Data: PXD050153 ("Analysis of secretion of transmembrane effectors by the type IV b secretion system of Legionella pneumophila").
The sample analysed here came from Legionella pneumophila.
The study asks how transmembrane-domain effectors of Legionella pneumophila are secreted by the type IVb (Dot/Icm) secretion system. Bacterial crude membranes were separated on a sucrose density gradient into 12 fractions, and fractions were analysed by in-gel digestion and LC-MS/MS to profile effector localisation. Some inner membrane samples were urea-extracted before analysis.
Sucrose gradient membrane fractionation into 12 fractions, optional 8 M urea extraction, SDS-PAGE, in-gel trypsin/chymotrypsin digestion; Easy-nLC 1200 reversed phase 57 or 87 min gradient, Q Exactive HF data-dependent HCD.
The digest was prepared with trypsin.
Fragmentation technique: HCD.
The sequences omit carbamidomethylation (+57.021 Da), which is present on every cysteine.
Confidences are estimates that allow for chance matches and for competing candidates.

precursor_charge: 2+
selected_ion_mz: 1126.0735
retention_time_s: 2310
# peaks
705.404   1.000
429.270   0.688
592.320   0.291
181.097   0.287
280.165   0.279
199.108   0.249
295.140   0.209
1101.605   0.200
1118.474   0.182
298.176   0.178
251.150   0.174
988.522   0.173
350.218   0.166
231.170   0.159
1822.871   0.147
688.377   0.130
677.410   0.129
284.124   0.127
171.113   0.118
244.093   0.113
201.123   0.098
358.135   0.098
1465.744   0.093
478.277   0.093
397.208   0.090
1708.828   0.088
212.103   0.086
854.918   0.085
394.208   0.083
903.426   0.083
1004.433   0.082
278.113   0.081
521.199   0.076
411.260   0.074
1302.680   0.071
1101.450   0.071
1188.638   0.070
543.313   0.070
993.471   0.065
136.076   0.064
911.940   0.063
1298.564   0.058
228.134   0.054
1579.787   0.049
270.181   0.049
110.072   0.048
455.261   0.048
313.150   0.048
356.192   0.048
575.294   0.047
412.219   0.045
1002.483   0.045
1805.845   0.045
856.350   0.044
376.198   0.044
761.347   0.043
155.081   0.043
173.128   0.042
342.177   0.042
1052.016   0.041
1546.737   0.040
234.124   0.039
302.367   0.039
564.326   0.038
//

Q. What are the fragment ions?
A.
mz,ion
231.170,y2
429.270,y4
543.313,y5
1546.737,y14
251.150,b2
350.218,b3
478.277,b4
592.320,b5
705.404,b6
988.522,b9
1101.605,b10
1188.638,b11
1302.680,b12
1465.744,b13
1579.787,b14
1708.828,b15
854.918,b15++
1822.871,b16
911.940,b16++
411.260,y4-H2O
575.294,b5-NH3
688.377,b6-NH3
1805.845,b16-NH3
903.426,b16-NH3++
1002.483,b18-NH3++
1052.016,b19-NH3++
564.326,a5
677.410,a6
155.081,int PG
171.113,int PT-CO
173.128,int LS-CO
181.097,int PT-H2O
199.108,int PT
201.123,int LS
212.103,int NP
228.134,int VQ
244.093,int NE
278.113,int NY
280.165,int PTV-H2O
284.124,int PGE
295.140,int NPT-H2O
298.176,int PTV
313.150,int NPT
342.177,int VQN
356.192,int QNL
358.135,int NEN
397.208,int LPGE
412.219,int NPTV
455.261,int VQNL
521.199,int NYNE
110.072,imm H
136.076,imm Y

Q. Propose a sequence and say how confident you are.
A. IHVQNLPGELSNYNENPTVL
Match probability: 99%

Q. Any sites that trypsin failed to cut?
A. Count: 0.

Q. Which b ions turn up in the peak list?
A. b2, b3, b4, b5, b6, b9, b10, b11, b12, b13, b14, b15 and b16.